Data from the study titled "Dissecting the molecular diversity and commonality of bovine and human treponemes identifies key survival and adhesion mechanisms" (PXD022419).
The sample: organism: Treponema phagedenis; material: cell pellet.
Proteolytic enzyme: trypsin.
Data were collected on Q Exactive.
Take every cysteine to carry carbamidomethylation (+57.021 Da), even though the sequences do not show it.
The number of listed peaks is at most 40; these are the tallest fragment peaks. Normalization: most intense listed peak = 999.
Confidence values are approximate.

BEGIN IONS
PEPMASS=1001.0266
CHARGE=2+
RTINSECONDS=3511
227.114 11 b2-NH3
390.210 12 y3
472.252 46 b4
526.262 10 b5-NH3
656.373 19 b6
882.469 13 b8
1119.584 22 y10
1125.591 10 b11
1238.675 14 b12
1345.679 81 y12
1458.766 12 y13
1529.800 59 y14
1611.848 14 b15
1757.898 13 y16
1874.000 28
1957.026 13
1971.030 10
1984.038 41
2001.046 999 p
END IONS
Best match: SRIDALPESGVLMLENTR
Chance of being right: 90%
Other contenders: none
Modifications: none
Monoisotopic mass: 2000.0361 Da
Precursor mass error: +1.3 ppm
Intensity explained: 94%
Backbone bonds with an ion: 8 of 17
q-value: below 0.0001
From protein: Phosphoglycerate kinase (pgk, A0A0B7GTT2)
Residues: 119-136
Observed mass: 2000.039 Da
Order not shown by the fragments: S1-R2, I3-D4, P7-E8, S9-V11, M13-E15, N16-R18